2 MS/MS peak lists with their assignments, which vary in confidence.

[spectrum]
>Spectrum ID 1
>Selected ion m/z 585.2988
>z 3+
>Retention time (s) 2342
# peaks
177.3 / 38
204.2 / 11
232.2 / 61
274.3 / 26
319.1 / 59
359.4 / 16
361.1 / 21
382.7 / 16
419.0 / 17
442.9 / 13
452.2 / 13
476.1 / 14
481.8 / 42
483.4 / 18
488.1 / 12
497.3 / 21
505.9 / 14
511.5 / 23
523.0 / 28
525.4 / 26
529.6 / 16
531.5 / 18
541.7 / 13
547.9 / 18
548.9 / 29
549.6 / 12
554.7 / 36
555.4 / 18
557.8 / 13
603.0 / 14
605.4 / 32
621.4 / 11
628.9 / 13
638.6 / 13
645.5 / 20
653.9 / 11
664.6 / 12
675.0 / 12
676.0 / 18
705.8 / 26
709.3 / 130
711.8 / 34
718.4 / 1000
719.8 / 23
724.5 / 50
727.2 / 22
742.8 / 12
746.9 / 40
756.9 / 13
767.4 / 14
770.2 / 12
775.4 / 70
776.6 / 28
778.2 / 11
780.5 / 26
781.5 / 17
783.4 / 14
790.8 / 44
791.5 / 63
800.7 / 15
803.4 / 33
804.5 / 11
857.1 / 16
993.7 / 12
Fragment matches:
497.3 → y9 2+
554.7 → y10 2+ +D
605.4 → y11 2+ +T
718.4 → y13 2+ +PE
775.4 → y14 2+ +N
319.1 → b2 +[Carbamidomethyl]-FN
711.8 → b12 2+
709.3 → y13-H2O 2+
Peptide: [Carbamidomethyl]-FNPETDFLTGKDGKK 0.80; else other 0.20
Neutral mass: 1752.875 Da

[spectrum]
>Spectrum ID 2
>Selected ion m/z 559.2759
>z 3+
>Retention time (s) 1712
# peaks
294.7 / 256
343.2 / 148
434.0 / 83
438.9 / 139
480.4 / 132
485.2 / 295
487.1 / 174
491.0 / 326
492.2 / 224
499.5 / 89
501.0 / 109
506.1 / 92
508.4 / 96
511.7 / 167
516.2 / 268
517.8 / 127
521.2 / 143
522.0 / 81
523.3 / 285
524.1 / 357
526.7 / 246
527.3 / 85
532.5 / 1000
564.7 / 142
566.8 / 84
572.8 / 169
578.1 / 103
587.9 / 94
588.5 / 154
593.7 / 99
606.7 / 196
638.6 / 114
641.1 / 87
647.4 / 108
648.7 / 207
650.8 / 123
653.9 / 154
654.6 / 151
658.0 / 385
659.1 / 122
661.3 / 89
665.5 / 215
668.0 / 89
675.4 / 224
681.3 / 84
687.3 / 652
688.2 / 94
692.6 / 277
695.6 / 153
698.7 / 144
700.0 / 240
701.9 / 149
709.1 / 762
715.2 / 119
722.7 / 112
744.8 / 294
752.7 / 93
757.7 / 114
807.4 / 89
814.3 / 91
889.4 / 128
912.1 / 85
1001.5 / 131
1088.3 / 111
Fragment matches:
491.0 → y4
588.5 → y5 +P
675.4 → y6 +S
889.4 → y8 +DV
572.8 → y10 2+ +RV
665.5 → y12 2+ +GQ
709.1 → y13 2+ +S
752.7 → y14 2+ +S
532.5 → b5
1001.5 → b9
687.3 → b13 2+
Peptide: [Carbamidomethyl]-DSSGQRVDVSPTSQR 0.75; else D[Carbamidomethyl]SSGQRVDVSPTSQR 0.10
Neutral mass: 1674.806 Da

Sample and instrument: The sample originates from Mus musculus. The sample: material: heart ventricle lysate. Digestion: trypsin. Mass spectrometer: LTQ Orbitrap Discovery. Fragmentation method: CID. Expect fragment mass errors of up to 0.5 m/z.